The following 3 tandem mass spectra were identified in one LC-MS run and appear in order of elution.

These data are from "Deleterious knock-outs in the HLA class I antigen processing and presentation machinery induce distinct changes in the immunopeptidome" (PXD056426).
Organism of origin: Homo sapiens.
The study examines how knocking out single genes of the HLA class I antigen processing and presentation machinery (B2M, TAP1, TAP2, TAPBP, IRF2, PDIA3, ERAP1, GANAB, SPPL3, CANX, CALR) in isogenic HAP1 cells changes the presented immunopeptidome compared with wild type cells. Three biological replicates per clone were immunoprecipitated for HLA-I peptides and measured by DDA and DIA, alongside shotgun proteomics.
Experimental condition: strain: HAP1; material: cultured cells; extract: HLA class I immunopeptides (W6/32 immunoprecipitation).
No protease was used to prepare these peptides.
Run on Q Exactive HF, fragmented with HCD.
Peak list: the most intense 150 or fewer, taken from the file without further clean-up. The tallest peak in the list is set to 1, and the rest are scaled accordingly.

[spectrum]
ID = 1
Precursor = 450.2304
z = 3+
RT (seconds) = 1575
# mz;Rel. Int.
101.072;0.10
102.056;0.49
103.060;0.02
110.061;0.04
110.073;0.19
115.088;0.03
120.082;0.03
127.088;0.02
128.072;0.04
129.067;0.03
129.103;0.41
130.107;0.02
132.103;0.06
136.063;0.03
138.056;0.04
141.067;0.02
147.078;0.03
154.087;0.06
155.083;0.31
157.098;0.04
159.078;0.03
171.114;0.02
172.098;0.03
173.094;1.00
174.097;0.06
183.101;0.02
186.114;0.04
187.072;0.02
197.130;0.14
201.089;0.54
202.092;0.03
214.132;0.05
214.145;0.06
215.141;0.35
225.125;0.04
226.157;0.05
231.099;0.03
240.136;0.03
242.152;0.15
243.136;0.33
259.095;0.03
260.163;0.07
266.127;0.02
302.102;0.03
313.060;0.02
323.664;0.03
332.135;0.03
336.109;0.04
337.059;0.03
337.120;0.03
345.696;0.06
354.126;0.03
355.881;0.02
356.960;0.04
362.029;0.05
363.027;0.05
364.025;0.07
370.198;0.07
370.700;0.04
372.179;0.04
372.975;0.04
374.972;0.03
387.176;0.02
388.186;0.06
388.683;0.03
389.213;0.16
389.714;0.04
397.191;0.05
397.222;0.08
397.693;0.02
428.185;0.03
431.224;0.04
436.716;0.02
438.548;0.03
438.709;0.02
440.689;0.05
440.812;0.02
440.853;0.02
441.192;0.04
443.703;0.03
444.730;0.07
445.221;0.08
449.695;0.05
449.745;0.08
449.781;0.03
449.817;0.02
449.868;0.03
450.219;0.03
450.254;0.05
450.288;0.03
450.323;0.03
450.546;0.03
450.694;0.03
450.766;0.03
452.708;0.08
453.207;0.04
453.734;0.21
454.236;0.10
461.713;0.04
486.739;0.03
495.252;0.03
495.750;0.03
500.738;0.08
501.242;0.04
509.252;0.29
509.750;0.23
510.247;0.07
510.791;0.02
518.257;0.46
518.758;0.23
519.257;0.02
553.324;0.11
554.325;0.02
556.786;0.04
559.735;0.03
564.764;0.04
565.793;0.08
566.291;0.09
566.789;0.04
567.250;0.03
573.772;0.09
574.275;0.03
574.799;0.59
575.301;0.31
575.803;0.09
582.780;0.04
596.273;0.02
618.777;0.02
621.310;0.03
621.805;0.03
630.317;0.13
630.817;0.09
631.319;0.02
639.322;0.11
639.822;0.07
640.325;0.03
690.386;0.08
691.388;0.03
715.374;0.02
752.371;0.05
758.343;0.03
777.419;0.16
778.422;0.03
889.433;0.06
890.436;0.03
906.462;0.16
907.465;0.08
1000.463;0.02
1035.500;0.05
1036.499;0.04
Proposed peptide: AELEESHRHQL
Probability correct: 99%
Intensity explained: 63% | Protein match: Pericentrin (PCNT, O95613) | Precursor neutral mass: 1347.669 Da
Fragment annotation: 101.072: immonium Q, 102.056: immonium E, 103.060: immonium E M+1, 110.073: immonium H, 132.103: y1+, 173.094: a2+, 174.097: a2+ M+1, 201.089: b2+, 202.092: b2+ M+1, 231.099: int EE-CO, 242.152: y2-H2O+, 243.136: y2-NH3+, 259.095: int EE, 260.163: y2+, 266.127: int HQ, 345.696: y5++, 372.179: int ELE, 389.213: y6++, 389.714: y6++ M+1, 397.222: y3+, 431.224: int HRH, 444.730: y7-H2O++, 445.221: y7-NH3++, 453.734: y7++, 454.236: y7++ M+1, 509.252: y8-H2O++, 509.750: y8-H2O++ M+1, 510.247: int ESHR, 518.257: y8++, 518.758: y8++ M+1, 519.257: y8++ M+2, 553.324: y4+, 554.325: y4+ M+1, 565.793: y9-H2O++, 566.291: y9-NH3++, 566.789: y9-NH3++ M+1, 574.799: y9++, 575.301: y9++ M+1, 575.803: y9++ M+2, 630.317: y10-H2O++, 630.817: y10-H2O++ M+1, 631.319: y10-H2O++ M+2, 639.322: y10++, 639.822: y10++ M+1, 640.325: y10++ M+2, 690.386: y5+, 691.388: y5+ M+1, 777.419: y6+, 778.422: y6+ M+1, 889.433: y7-NH3+, 890.436: y7-NH3+ M+1, 906.462: y7+, 907.465: y7+ M+1, 1035.500: y8+, 1036.499: y8+ M+1

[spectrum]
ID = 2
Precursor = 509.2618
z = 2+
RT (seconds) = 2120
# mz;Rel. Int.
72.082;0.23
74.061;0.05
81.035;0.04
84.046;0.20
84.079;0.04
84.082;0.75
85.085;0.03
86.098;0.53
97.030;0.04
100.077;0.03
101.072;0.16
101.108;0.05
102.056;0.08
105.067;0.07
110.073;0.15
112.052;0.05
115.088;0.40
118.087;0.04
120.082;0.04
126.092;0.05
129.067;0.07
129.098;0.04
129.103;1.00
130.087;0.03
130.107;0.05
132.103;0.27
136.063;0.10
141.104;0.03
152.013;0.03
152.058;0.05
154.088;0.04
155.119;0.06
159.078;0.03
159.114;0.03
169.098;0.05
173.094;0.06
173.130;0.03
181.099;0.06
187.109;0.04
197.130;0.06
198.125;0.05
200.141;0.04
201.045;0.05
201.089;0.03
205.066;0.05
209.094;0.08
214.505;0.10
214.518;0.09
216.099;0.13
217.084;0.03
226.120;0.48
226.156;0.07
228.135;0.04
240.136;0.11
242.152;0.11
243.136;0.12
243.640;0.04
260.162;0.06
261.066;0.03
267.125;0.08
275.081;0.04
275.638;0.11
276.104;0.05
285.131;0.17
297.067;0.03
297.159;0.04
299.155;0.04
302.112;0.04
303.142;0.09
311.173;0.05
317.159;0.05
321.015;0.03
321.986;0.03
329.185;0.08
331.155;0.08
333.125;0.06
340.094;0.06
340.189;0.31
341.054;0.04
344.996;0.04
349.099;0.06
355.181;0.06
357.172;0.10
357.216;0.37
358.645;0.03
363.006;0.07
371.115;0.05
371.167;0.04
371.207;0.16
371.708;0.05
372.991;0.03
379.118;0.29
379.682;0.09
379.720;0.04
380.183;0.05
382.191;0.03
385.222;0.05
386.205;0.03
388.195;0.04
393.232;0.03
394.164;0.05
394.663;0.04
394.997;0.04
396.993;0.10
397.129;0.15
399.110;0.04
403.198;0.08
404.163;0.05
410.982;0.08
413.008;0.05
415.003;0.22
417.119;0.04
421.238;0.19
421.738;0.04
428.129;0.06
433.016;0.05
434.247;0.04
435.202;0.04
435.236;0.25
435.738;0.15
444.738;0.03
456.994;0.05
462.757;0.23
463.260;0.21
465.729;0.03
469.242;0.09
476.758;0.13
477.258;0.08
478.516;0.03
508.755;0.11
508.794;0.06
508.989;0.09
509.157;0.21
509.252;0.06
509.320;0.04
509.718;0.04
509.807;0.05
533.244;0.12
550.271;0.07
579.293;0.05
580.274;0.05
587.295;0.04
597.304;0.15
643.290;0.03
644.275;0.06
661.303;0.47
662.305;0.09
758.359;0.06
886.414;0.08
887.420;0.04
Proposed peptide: KEAGM(+15.99)QPQL
Probability correct: 99%
Intensity explained: 35% | Protein match: Hypoxia up-regulated protein 1 (HYOU1, Q9Y4L1) | Precursor neutral mass: 1016.509 Da
Fragment annotation: 84.046: immonium E-H2O, 84.082: immonium K-NH3, 85.085: immonium K-NH3 M+1, 86.098: immonium L/I, 101.072: immonium Q, 101.108: a1+, 102.056: immonium E, 132.103: y1+, 240.136: b2-H2O+, 242.152: y2-H2O+, 243.136: y2-NH3+, 260.162: y2+, 267.125: b5++, 276.104: int AGM(+15.99), 311.173: b3-H2O+, 329.185: b3+, 331.155: b6++, 333.125: int GM(+15.99)Q, 340.189: y3-NH3+, 357.216: y3+, 371.167: b7-NH3++, 379.682: b7++, 380.183: b7++ M+1, 386.205: b4+, 404.163: int AGM(+15.99)Q, 435.202: b8-NH3++, 469.242: b5-CH4SO+, 477.258: precursor-CH4SO++, 509.252: precursor++, 533.244: b5+, 597.304: b6-CH4SO+, 643.290: b6-H2O+, 644.275: b6-NH3+, 661.303: b6+, 662.305: b6+ M+1, 758.359: b7+, 886.414: b8+, 887.420: b8+ M+1

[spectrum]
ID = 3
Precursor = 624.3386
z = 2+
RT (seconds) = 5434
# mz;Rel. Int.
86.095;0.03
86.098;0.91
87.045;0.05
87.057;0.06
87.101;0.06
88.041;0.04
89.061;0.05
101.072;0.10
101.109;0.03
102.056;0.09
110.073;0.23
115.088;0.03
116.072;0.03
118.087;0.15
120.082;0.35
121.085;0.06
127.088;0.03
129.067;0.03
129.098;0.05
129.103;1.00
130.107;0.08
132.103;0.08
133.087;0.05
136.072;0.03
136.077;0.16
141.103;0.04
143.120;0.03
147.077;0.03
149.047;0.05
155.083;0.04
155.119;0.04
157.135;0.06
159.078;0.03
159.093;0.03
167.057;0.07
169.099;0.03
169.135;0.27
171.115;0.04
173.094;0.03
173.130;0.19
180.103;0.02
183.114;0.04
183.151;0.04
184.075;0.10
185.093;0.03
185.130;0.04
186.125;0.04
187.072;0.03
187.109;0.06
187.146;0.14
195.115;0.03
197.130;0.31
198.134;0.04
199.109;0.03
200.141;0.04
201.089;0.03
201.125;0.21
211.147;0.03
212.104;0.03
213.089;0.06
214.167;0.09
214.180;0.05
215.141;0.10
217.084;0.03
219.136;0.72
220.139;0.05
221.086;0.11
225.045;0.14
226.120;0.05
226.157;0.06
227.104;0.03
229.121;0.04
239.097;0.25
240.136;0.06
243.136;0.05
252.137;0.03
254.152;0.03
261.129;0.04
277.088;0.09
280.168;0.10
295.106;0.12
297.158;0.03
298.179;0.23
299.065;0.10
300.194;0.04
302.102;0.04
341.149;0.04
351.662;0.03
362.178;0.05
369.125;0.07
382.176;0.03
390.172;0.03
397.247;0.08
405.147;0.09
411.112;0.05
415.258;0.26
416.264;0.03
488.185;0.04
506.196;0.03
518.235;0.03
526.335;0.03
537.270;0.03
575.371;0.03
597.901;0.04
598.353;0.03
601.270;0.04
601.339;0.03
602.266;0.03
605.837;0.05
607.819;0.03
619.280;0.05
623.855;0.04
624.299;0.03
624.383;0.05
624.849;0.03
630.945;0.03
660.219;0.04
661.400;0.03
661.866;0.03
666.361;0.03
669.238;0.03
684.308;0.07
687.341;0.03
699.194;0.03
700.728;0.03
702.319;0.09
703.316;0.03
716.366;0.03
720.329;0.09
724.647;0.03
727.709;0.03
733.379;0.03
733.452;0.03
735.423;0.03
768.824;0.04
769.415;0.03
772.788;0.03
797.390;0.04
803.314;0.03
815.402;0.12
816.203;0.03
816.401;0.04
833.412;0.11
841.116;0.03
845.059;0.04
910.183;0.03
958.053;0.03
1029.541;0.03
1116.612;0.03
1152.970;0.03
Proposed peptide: TLM(+15.99)EQTLPVTV
Probability correct: 99%
Intensity explained: 38% | Protein match: 116 kDa U5 small nuclear ribonucleoprotein component (EFTUD2, Q15029) | Precursor neutral mass: 1246.663 Da
Fragment annotation: 86.098: immonium L/I, 87.101: immonium L/I M+1, 101.072: immonium Q, 102.056: immonium E, 118.087: y1+, 187.146: a2+, 197.130: b2-H2O+, 198.134: b2-H2O+ M+1, 201.125: y2-H2O+, 215.141: b2+, 219.136: y2+, 220.139: y2+ M+1, 298.179: b3-CH4SO+, 300.194: y3-H2O+, 362.178: b3+, 390.172: int LM(+15.99)E, 397.247: y4-H2O+, 405.147: int M(+15.99)EQ, 415.258: y4+, 416.264: y4+ M+1, 506.196: int M(+15.99)EQT, 518.235: int LM(+15.99)EQ, 601.270: b5-H2O+, 602.266: b5-H2O+ M+1, 619.280: b5+, 702.319: b6-H2O+, 703.316: b6-H2O+ M+1, 720.329: b6+, 769.415: b7-CH4SO+, 815.402: b7-H2O+, 816.401: b7-H2O+ M+1, 833.412: b7+, 1029.541: b9+